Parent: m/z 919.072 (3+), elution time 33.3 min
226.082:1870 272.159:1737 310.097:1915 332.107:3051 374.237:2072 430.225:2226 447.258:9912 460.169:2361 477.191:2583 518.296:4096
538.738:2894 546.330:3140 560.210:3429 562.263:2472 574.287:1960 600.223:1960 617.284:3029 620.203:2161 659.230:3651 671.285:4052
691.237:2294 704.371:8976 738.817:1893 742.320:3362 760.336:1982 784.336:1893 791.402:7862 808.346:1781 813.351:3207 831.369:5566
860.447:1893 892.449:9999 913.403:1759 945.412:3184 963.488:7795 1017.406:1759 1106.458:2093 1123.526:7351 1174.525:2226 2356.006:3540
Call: SLAEC(+57.02)QAANEVSDEQC(+57.02)ATSWATAQK (prob. 90%)
Mods: carbamidomethylation on C5 and carbamidomethylation on C16
Molecular formula: C111H175N33O45S2
Matched intensity: 67%
Bonds covered: 11 of 24
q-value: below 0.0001
From protein: Conserved hypothetical membrane protein (CCNA_02451, A0A0H3CAP1)
Stretches of unproven order: S1-A3, E4-A7, E10-Q15, T22-K25
Peaks accounted for: y8+ 892.449 | y4+ 447.258 | y6+ 704.371 | y7+ 791.402 | y9+ 963.488 | y10+ 1123.526 | b8+ 831.369 | y5+ 518.296 | b6-H2O+ 671.285 | b7-H2O+ 742.320 | b8-H2O+ 813.351 | b9+ 945.412 | internal SDE 332.107 | y11-H2O++ 617.284 | y10++ 562.263 | internal SDEQ 460.169 | y4-NH3+ 430.225 | b7+ 760.336 | prec-NH3+++ 913.403 | b3+ 272.159

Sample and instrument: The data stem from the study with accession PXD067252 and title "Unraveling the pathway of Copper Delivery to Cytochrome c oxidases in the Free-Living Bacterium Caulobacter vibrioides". Species: Caulobacter vibrioides NA1000. The proteins had been digested by trypsin. Acquisition instrument: timsTOF Pro.